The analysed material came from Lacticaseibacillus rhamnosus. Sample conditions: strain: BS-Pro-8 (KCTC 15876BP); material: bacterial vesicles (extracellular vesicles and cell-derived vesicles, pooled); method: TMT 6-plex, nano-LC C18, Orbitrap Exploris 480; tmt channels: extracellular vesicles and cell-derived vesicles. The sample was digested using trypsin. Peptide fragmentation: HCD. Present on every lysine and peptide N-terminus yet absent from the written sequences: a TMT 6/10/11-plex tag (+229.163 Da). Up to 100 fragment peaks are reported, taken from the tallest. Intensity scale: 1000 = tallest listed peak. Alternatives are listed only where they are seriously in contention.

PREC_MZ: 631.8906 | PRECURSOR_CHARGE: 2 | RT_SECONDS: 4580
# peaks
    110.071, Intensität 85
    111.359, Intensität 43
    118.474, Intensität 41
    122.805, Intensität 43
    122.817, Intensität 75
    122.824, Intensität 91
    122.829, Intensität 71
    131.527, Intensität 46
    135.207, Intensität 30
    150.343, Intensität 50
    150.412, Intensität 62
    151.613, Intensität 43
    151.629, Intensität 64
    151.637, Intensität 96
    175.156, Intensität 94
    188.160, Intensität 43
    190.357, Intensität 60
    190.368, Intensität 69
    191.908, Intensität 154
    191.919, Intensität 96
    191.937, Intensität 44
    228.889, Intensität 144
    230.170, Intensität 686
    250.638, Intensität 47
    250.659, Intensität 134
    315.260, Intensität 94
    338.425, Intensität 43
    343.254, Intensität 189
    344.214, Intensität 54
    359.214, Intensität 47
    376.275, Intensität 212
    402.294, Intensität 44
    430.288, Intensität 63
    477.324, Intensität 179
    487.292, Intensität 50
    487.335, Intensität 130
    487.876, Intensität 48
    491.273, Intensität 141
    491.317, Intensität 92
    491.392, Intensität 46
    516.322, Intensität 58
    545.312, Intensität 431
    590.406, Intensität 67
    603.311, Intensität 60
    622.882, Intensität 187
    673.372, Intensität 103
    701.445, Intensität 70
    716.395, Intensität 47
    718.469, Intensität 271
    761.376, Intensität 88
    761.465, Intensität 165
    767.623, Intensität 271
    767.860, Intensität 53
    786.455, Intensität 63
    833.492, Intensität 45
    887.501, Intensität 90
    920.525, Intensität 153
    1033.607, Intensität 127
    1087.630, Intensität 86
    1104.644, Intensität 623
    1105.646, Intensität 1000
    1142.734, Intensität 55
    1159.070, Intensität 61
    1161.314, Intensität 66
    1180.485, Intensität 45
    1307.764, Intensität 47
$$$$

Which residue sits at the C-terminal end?
The residue is lysine (K).

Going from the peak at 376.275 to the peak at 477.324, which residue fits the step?
Delta = 101.049; match: threonine (T) (residue mass 101.048).

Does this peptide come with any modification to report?
None to report.

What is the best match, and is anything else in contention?
1) LSDQLTK, 99%

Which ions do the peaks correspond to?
{"whole tag": 230.170, "a1": 315.260, "b1": 343.254, "y1": 376.275, "a2": 402.294, "b2": 430.288, "y2": 477.324, "b3": 545.312, "y3": 590.406, "precursor-H2O 2+": 622.882, "b4": 673.372, "y4-NH3": 701.445, "y4": 718.469, "b5": 786.455, "y5": 833.492, "b6": 887.501, "y6": 920.525}

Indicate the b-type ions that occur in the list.
b1, b2, b3, b4, b5 and b6.